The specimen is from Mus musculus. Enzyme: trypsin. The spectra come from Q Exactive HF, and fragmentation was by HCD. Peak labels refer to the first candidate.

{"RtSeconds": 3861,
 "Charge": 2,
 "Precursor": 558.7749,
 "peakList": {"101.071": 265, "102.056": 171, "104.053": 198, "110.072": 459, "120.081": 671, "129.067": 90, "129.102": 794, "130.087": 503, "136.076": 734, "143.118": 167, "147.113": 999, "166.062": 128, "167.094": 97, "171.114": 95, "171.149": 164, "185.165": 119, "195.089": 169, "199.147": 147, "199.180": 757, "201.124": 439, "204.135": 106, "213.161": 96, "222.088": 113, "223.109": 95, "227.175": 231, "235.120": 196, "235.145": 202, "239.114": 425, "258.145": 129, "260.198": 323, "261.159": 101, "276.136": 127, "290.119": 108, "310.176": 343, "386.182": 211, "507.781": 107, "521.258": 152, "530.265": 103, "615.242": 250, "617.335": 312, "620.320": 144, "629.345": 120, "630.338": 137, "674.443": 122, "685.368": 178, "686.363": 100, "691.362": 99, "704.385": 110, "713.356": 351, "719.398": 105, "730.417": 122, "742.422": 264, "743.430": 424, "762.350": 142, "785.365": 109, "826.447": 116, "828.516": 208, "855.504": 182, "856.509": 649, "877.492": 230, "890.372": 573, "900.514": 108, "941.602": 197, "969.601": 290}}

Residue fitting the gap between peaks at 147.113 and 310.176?
Gap 163.063: tyrosine (Y), residue mass 163.063.

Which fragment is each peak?
101.071: imm. Q | 120.081: imm. F | 129.102: y1-H2O | 130.087: y1-NH3 | 136.076: imm. Y | 147.113: y1 | 199.180: a2 | 227.175: b2 | 310.176: y2 | 615.242: y5 | 890.372: y7

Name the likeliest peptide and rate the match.
LIFQSCDYK - 0.95